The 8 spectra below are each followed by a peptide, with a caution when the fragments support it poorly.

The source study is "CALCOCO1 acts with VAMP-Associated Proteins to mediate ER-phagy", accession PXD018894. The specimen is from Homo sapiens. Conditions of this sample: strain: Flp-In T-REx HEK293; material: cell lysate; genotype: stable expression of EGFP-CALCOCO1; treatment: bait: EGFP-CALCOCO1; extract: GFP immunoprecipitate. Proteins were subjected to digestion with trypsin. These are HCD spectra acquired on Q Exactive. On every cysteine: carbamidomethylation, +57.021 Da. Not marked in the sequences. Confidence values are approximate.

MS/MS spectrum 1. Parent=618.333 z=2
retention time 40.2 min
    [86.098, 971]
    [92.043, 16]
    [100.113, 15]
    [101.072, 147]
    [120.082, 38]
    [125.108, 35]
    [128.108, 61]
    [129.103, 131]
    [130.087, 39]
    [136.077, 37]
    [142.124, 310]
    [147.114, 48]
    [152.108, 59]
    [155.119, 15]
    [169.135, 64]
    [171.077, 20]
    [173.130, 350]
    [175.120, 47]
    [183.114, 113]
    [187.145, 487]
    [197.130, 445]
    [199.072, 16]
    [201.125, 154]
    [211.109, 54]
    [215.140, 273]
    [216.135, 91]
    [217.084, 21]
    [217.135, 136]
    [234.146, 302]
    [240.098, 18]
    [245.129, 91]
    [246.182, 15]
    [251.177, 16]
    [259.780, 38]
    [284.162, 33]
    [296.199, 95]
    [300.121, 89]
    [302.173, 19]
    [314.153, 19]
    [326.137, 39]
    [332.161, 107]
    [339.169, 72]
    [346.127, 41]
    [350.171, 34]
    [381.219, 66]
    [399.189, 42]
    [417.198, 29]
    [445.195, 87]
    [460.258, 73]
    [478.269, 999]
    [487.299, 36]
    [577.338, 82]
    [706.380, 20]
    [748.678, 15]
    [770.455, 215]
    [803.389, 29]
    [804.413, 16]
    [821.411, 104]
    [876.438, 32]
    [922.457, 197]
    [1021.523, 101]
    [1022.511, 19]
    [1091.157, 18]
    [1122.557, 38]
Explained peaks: 147.114: y1 +K | 234.146: y2 +S | 381.219: y3 +F | 478.269: y4 +P | 577.338: y5 +V | 706.380: y6 +E | 821.411: y7 +S[Formyl] | 922.457: y8 +T | 1021.523: y9 +V | 215.140: b2 +IT | 129.103: y1-H2O | 130.087: y1-NH3 | 216.135: y2-H2O | 460.258: y4-H2O | 197.130: b2-H2O | 296.199: b3-H2O | 187.145: a2 | 173.130: internal TV-CO | 183.114: internal TV-H2O | 199.072: internal TS[Formyl]-H2O | 201.125: internal TV | 217.084: internal TS[Formyl] | 217.135: internal PF-CO | 245.129: internal PF | 284.162: internal TVT-H2O | 302.173: internal TVT | 314.153: internal PFS-H2O | 332.161: internal PFS | 346.127: internal TS[Formyl]E | 417.198: internal TVTS[Formyl] | 445.195: internal VTS[Formyl]E | 86.098: Imm-L/I | 120.082: Imm-F
Peptide: ITVTS[Formyl]EVPFSK - 90%

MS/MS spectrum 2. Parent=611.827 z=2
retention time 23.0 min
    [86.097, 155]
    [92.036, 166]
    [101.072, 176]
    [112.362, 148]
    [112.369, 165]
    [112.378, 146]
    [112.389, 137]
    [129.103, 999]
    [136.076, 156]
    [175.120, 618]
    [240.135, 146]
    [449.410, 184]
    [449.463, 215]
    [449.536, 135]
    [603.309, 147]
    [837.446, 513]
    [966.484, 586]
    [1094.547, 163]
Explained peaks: 175.120: y1 +R | 837.446: y7 | 966.484: y8 +E | 1094.547: y9 +Q | 240.135: b2-NH3 | 603.309: precursor-NH3++ | 86.097: Imm-L/I | 101.072: Imm-Q
Peptide: KQESTVM[Dioxidation]VLR - 35%

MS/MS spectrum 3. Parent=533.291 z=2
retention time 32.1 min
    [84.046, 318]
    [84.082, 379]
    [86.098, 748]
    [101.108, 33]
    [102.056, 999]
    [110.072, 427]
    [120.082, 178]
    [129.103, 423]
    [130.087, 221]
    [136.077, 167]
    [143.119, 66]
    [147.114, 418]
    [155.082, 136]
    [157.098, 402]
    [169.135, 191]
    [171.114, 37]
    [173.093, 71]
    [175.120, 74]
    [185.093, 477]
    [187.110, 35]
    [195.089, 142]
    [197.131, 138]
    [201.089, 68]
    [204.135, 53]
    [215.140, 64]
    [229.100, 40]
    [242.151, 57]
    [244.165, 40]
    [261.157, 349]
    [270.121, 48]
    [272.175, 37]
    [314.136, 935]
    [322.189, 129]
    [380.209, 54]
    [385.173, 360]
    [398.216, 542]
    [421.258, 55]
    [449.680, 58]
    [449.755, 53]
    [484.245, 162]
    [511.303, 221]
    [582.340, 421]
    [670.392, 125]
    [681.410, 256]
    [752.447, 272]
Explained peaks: 147.114: y1 +K | 204.135: y2 +G | 261.157: y3 +G | 398.216: y4 +H | 511.303: y5 +I | 582.340: y6 +A | 681.410: y7 +V | 752.447: y8 +A | 185.093: b2 +[Formyl]-GV | 314.136: b3 +E | 385.173: b4 +A | 484.245: b5 +V | 129.103: y1-H2O | 130.087: y1-NH3 | 187.110: y2-NH3 | 380.209: y4-H2O | 157.098: a2 | 143.119: internal AV-CO | 171.114: internal AV | 173.093: internal EA-CO | 195.089: internal HG | 201.089: internal EA | 242.151: internal AVA | 322.189: internal AIH | 421.258: internal VAIH | 84.046: Imm-E-H2O | 84.082: Imm-K-NH3 | 86.098: Imm-L/I | 101.108: Imm-K | 102.056: Imm-E | 110.072: Imm-H
Peptide: [Formyl]-GVEAVAIHGGK - 90%

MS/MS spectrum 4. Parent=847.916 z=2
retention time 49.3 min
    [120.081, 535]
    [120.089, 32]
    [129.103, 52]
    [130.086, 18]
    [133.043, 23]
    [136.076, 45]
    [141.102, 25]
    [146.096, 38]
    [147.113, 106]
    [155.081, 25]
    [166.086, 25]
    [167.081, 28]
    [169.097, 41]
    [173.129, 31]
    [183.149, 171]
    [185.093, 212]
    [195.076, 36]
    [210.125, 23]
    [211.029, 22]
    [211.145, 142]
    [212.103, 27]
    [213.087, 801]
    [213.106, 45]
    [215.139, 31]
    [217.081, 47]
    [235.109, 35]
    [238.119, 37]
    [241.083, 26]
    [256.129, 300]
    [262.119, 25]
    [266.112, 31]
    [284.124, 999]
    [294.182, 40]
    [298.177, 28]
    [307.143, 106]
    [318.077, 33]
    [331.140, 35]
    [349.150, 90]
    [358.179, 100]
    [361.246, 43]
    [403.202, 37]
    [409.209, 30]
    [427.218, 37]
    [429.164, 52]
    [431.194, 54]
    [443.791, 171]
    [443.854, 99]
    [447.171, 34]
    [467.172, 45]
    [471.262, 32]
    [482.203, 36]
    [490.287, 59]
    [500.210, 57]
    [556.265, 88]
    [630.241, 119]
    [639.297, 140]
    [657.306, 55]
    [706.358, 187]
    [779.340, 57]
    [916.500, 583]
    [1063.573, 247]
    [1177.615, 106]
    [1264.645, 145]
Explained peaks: 147.113: y1 +K | 361.246: y3 +TI | 490.287: y4 +E | 706.358: y6 +SE | 916.500: y8 +PI | 1063.573: y9 +F | 1177.615: y10 +N | 1264.645: y11 +S | 213.087: b2 +[Delta:H(2)C(2)]-EG | 284.124: b3 +A | 431.194: b4 +F | 779.340: b7 +SNF | 129.103: y1-H2O | 130.086: y1-NH3 | 195.076: b2-H2O | 266.112: b3-H2O | 500.210: b5-H2O | 185.093: a2 | 256.129: a3 | 183.149: internal PI-CO | 211.145: internal PI | 215.139: internal TI | 217.081: internal SE | 235.109: internal FS | 262.119: internal NF | 298.177: internal PIS | 331.140: internal FSN-H2O | 349.150: internal FSN | 427.218: internal PISE | 447.171: internal SEET | 556.265: internal PISEE | 657.306: internal PISEET | 120.081: Imm-F
Peptide: [Delta:H(2)C(2)]-EGAFSNFPISEETIK - 90%

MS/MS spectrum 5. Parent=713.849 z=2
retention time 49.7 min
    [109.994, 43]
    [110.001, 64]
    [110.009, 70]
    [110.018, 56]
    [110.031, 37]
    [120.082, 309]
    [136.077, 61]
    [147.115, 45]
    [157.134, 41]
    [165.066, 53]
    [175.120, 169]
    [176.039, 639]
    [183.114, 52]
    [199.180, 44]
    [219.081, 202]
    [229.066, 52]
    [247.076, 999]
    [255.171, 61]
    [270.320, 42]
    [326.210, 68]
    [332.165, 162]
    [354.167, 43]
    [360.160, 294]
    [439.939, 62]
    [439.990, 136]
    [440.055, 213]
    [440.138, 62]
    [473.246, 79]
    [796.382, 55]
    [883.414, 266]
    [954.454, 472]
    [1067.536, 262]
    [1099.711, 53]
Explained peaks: 175.120: y1 +R | 796.382: y6 | 883.414: y7 +S | 954.454: y8 +A | 1067.536: y9 +L | 176.039: b1 +[Formyl]-M[Oxidation] | 247.076: b2 +A | 360.160: b3 +L | 473.246: b4 +L | 229.066: b2-H2O | 219.081: a2 | 332.165: a3 | 120.082: Imm-F
Peptide: [Formyl]-M[Oxidation]ALLASNSCFIR - 90%

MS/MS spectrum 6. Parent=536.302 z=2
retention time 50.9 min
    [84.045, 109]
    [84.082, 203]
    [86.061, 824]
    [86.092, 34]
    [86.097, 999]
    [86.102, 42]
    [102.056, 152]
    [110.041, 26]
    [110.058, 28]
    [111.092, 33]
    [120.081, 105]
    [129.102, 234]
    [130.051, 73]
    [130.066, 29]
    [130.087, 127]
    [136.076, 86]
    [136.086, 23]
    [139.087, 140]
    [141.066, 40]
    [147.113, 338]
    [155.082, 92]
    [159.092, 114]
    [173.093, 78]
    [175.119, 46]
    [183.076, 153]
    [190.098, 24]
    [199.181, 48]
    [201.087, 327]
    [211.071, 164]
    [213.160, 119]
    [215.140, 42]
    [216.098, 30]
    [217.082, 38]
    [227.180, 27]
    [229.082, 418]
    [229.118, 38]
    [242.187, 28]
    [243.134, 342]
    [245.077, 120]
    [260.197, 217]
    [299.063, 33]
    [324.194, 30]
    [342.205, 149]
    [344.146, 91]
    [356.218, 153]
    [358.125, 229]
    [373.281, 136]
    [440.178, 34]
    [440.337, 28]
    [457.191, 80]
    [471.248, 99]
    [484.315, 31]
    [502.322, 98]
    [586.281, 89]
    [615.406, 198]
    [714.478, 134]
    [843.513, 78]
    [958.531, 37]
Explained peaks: 147.113: y1 +K | 260.197: y2 +L | 373.281: y3 +I | 502.322: y4 +E | 615.406: y5 +L | 714.478: y6 +V | 843.513: y7 +E | 958.531: y8 +D | 229.082: b2 +[Acetyl]-AD | 358.125: b3 +E | 457.191: b4 +V | 129.102: y1-H2O | 130.087: y1-NH3 | 242.187: y2-H2O | 484.315: y4-H2O | 211.071: b2-H2O | 86.061: a1 | 201.087: a2 | 213.160: internal VL | 215.140: internal LE-CO | 217.082: internal DE-CO | 229.118: internal EV | 243.134: internal LE | 245.077: internal DE | 324.194: internal EVL-H2O | 342.205: internal EVL | 344.146: internal DEV | 356.218: internal LEI | 471.248: internal EVLE | 84.045: Imm-E-H2O | 84.082: Imm-K-NH3 | 86.097: Imm-L/I | 102.056: Imm-E
Peptide: [Acetyl]-ADEVLEILK - 85%

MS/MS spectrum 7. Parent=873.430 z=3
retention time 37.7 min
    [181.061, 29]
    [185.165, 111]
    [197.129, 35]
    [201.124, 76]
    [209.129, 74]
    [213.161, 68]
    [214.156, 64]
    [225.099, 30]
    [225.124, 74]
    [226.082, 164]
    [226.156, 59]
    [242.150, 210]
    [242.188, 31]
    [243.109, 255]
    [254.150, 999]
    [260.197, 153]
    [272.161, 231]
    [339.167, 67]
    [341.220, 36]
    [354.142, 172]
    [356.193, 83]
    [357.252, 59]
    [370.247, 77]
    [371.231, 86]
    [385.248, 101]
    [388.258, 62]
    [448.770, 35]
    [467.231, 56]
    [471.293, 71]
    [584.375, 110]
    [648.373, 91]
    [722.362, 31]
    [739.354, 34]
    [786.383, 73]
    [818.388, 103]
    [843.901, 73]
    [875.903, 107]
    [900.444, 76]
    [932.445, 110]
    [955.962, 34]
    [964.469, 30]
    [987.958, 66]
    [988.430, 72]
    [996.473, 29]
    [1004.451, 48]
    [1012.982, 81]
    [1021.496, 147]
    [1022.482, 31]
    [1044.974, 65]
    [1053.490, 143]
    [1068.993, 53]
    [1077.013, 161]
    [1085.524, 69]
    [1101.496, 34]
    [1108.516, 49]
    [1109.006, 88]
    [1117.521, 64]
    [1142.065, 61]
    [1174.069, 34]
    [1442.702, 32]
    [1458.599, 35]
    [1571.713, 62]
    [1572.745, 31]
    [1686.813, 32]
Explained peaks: 260.197: y2 +LK | 388.258: y3 +Q | 648.373: y5 +LM[Oxidation] | 818.388: y13++ | 875.903: y14++ +D | 932.445: y15++ +L | 996.473: y16++ +Q | 1053.490: y17++ +N | 1117.521: y18++ +Q | 1174.069: y19++ +L | 272.161: b3 +ATV | 385.248: b4 +L | 242.188: y2-H2O | 370.247: y3-H2O | 371.231: y3-NH3 | 471.293: y4-CH4SO | 584.375: y5-CH4SO | 786.383: y13-CH4SO++ | 843.901: y14-CH4SO++ | 900.444: y15-CH4SO++ | 964.469: y16-CH4SO++ | 987.958: y16-NH3++ | 1021.496: y17-CH4SO++ | 1044.974: y17-NH3++ | 1085.524: y18-CH4SO++ | 1108.516: y18-H2O++ | 1109.006: y18-NH3++ | 1142.065: y19-CH4SO++ | 254.150: b3-H2O | 357.252: a4 | 185.165: internal VL-CO | 201.124: internal TV | 213.161: internal VL | 214.156: internal LQ-CO | 242.150: internal LQ | 243.109: internal QN | 341.220: internal VLQ | 356.193: internal LQN
Peptide: ATVLQNQLDESQQERN[Deamidated]DLM[Oxidation]QLK - 50%; else ATVLQNQLDESQQ[Deamidated]ERNDLM[Oxidation]QLK - 20%; else ATVLQNQLDESQ[Deamidated]QERNDLM[Oxidation]QLK - 20%
Localization is not certain.

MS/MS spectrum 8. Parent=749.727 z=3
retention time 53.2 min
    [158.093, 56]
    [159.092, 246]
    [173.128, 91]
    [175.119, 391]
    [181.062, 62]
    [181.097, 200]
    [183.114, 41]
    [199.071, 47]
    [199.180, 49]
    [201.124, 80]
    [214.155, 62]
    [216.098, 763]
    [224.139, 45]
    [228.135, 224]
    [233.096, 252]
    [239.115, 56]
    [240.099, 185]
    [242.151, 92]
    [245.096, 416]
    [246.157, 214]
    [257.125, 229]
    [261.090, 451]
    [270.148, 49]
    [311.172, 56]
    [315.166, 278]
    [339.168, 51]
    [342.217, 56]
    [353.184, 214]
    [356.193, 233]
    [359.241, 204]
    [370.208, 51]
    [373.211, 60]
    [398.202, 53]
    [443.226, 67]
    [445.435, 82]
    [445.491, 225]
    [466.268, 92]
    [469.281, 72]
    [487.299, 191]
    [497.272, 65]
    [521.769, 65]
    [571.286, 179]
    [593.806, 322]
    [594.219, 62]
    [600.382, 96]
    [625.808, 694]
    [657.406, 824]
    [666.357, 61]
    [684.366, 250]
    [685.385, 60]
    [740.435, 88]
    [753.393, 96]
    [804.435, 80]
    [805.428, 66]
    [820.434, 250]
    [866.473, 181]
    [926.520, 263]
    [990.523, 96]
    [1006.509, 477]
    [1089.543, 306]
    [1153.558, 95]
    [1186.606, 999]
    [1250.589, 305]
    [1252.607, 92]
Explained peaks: 175.119: y1 +R | 246.157: y2 +A | 359.241: y3 +L | 487.299: y4 +Q | 600.382: y5 +L | 657.406: y6 +G | 820.434: y7 +M[Dioxidation] | 1006.509: y8 +W | 1153.558: y9 +M[Oxidation] | 1250.589: y10 +P | 625.808: y10++ | 216.098: b2 +SQ | 315.166: b3 +V | 443.226: b4 +Q | 571.286: b5 +Q | 684.366: b6 +L | 158.093: y1-NH3 | 342.217: y3-NH3 | 1186.606: y10-CH4SO | 593.806: y10-CH4SO++ | 199.071: b2-NH3 | 666.357: b6-H2O | 866.473: b8-H2O | 173.128: internal IS-CO | 183.114: internal IS-H2O | 201.124: internal IS | 214.155: internal QL-CO | 228.135: internal QV | 242.151: internal QL | 245.096: internal PM[Oxidation] | 257.125: internal QQ | 356.193: internal QVQ | 370.208: internal QQL | 469.281: internal VQQL | 159.092: Imm-W
Peptide: SQVQQLISLPM[Oxidation]WM[Dioxidation]GLQLAR - 85%